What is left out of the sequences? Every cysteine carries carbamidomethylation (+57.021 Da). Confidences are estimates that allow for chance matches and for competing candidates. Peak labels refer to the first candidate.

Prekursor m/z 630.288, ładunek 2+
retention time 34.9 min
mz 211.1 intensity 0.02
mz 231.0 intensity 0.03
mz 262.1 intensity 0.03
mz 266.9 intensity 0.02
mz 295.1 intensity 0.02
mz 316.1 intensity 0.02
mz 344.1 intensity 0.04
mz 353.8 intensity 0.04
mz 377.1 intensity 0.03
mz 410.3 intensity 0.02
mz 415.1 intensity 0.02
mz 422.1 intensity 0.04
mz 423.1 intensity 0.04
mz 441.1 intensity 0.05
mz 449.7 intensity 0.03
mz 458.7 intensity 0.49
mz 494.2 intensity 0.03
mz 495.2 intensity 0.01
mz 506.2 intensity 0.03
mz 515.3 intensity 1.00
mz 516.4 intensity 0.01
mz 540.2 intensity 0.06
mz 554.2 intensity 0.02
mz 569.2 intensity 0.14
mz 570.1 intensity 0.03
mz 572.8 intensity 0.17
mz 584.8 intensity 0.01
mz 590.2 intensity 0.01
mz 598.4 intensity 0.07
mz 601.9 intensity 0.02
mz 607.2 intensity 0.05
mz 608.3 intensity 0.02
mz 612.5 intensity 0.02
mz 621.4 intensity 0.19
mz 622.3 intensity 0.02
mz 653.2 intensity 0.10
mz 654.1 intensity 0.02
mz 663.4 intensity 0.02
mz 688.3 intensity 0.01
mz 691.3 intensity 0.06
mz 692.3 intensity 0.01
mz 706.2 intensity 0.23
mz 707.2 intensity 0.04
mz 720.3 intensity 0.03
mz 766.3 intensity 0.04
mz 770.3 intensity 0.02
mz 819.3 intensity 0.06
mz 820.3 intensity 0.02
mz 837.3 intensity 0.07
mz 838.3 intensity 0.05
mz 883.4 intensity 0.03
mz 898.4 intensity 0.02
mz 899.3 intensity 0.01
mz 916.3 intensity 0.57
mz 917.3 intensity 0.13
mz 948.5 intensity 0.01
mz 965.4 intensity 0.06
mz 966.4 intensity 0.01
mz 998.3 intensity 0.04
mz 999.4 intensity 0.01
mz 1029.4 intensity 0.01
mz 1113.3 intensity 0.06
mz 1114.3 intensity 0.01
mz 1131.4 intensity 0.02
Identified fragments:
262.1 → y2+ +DK
422.1 → y3+ +C
569.2 → y4+ +F
706.2 → y5+ +H
353.8 → y5++
819.3 → y6+ +I
916.3 → y7+ +P
458.7 → y7++
515.3 → y8++ +L
572.8 → y9++ +D
231.0 → b2+ +DD
344.1 → b3+ +L
441.1 → b4+ +P
554.2 → b5+ +I
691.3 → b6+ +H
838.3 → b7+ +F
998.3 → b8+ +C
1113.3 → b9+ +D
898.4 → y7-H2O+
621.4 → precursor-H2O++
570.1 → y4+ isotope
692.3 → b6+ isotope
707.2 → y5+ isotope
917.3 → y7+ isotope
999.4 → b8+ isotope
1114.3 → b9+ isotope
Likeliest peptide: DDLPIHFCDK (99%)
PTMs: only the fixed ones | Elemental formula: C55H82N14O18S | Theoretical neutral mass: 1258.5652 Da

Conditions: Conditions of this sample: run type: standard; material: synthetic tryptic peptide pool. Acquisition details: instrument Orbitrap Fusion ETD, fragmentation CID. MS2 resolution: low (0.5 m/z tolerance). Material: synthetic peptides.